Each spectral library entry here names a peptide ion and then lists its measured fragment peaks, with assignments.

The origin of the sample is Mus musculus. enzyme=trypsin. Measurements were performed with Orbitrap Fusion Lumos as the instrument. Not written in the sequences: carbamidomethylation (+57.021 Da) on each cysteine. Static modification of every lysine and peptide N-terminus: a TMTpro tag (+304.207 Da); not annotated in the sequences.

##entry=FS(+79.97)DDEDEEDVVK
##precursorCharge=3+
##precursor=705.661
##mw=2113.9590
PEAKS
> 187.108 : 55
> 217.082 : 83 <int. DE-CO>
> 227.066 : 81 <int. DE-H2O>
> 230.170 : 119
> 241.082 : 81
> 245.077 : 276 <int. DE>
> 305.215 : 129 <tag ion>
> 338.098 : 51
> 356.109 : 121 <int. EDE-H2O>
> 374.120 : 61 <int. EDE>
> 388.289 : 69
> 418.299 : 46
> 451.320 : 999 <y1>
> 452.283 : 104 <b1>
> 471.136 : 48
> 521.303 : 64 <b2-H3PO4>
> 550.389 : 989 <y2>
> 636.331 : 223 <b3-H3PO4>
> 649.457 : 115 <y3>
> 656.865 : 102
> 665.870 : 49
> 695.390 : 80
> 734.309 : 48 <b3>
> 751.358 : 544 <b4-H3PO4>
> 764.484 : 108 <y4>
> 809.379 : 76
> 849.335 : 129 <b4>
> 852.406 : 70
> 862.390 : 90
> 880.401 : 435 <b5-H3PO4>
> 977.418 : 171
> 978.378 : 133 <b5>
> 995.427 : 559 <b6-H3PO4>
> 1093.404 : 202 <b6>
> 1106.460 : 55
> 1124.470 : 140 <b7-H3PO4>
> 1156.599 : 76
> 1222.445 : 66 <b7>
> 1368.538 : 234 <b9-H3PO4>
> 1466.515 : 88 <b9>
END
Certainty: 99%